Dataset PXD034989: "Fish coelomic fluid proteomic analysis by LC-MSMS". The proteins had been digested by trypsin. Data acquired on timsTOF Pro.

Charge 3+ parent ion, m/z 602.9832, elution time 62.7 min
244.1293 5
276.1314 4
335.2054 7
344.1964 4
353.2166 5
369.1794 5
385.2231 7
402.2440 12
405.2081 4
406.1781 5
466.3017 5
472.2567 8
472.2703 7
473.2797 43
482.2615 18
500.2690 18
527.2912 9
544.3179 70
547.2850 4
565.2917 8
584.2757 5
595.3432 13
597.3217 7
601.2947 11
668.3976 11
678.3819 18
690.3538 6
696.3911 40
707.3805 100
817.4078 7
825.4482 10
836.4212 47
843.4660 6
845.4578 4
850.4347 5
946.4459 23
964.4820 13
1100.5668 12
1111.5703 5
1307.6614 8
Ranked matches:
  EKLEPVFQEYAALNR, very strong
Mods: none | Molecular formula: C82H127N21O25 | Stretches of unproven order: E1-E4, L13-R15
What each peak is: int. FQ (276.13), int. PVF (344.20), b3-H2O (353.22), y3 (402.24), int. PVFQ (472.26), y4 (473.28), b4-H2O (482.26), b4 (500.27), y5-NH3 (527.29), y5 (544.32), b5 (597.32), int. PVFQE (601.29), a6 (668.40), b6-H2O (678.38), y6-NH3 (690.35), b6 (696.39), y6 (707.38), b7-H2O (825.45), y7 (836.42), b7 (843.47), y8 (964.48), b9 (1100.57), y11 (1307.66)